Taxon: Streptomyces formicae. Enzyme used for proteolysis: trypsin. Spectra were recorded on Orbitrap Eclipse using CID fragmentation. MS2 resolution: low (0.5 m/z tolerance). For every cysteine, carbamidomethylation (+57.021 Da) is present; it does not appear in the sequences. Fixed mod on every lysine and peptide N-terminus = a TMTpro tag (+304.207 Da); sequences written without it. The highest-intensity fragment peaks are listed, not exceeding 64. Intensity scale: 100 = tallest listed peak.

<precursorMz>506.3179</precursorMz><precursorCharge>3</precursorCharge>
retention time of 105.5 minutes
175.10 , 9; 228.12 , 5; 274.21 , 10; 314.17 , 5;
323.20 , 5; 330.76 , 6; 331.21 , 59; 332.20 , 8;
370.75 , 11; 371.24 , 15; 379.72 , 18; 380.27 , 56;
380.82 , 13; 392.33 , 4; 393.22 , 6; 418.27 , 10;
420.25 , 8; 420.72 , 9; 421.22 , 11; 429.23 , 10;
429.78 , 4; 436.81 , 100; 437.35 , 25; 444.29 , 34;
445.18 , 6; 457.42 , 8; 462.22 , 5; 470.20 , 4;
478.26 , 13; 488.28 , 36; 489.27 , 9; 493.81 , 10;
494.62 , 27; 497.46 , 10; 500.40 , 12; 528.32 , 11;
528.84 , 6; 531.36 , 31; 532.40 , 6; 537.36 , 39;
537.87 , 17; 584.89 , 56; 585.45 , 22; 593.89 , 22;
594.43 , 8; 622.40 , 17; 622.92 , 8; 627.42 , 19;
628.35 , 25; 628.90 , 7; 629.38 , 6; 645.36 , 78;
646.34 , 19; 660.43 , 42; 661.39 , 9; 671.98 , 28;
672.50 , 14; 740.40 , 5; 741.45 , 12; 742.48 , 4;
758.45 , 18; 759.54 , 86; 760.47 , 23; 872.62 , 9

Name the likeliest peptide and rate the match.
#1 LLEVLNSIGVR (confidence 99%)

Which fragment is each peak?
175.10 (y1), 274.21 (y2), 323.20 (y6²⁺), 331.21 (y3), 379.72 (y7²⁺), 418.27 (b1), 420.25 (y8-H2O²⁺), 429.23 (y8²⁺), 436.81 (b5²⁺), 444.29 (y4), 445.18 (y4 M+1), 493.81 (y9²⁺ or b6²⁺), 500.40 (p-H2O³⁺), 528.32 (b7-H2O²⁺), 531.36 (y5 or b2), 537.36 (b7²⁺), 584.89 (b8-H2O²⁺), 593.89 (b8²⁺), 622.40 (b9²⁺), 628.35 (y6-NH3), 645.36 (y6), 646.34 (y6 M+1), 660.43 (b3), 661.39 (b3 M+1), 671.98 (b10²⁺), 740.40 (y7-H2O), 741.45 (b4-H2O or y7-NH3), 758.45 (y7), 759.54 (b4), 760.47 (b4 M+1), 872.62 (b5)

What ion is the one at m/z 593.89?
The peak at m/z 593.89 comes from b8²⁺, that is, the first 8 residues (LLEVLNSI), charge 2+.

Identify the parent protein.
UDP-N-acetylglucosamine 1-carboxyvinyltransferase (KY5_6128c, A0A291QI05), residues 124 to 134.

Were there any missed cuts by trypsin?
Missed cleavages: none.